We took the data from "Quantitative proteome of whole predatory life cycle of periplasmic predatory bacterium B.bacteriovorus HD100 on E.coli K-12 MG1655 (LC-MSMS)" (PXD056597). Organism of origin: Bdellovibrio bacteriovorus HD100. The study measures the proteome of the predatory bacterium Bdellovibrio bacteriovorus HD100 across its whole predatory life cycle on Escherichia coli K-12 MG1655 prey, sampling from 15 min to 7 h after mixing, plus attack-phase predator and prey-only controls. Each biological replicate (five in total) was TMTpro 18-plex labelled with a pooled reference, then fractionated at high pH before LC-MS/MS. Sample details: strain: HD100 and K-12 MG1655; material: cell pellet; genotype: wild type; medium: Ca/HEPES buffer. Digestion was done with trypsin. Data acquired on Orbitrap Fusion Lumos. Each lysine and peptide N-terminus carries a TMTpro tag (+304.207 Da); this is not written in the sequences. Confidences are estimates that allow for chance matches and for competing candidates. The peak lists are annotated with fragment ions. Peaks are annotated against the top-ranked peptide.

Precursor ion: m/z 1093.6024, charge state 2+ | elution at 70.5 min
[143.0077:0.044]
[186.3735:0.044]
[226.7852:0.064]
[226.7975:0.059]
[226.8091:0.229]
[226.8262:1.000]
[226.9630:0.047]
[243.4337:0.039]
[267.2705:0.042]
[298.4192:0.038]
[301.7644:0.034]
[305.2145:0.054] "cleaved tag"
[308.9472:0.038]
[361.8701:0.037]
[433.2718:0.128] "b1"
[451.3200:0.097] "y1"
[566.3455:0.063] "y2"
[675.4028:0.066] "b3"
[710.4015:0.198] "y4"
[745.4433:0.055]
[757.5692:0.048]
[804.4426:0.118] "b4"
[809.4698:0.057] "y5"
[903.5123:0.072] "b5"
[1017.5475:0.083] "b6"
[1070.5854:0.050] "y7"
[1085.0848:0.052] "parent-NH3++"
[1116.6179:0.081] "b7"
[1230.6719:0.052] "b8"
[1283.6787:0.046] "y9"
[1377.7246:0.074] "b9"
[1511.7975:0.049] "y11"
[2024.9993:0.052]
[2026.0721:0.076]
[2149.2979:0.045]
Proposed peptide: QIEEVNVNFVGSDK
Confidence: 0.99
PTMs: only the fixed ones
Elemental formula: C84[13C]14H158N20[15N]4O31
Monoisotopic mass: 2185.1876 Da
Mass error: +1.2 ppm
Bonds covered: 11 of 13
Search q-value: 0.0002
Taxon: Bdellovibrio bacteriovorus
Observed mass: 2185.190 Da
Order not shown by the fragments: I2-E3, G11-S12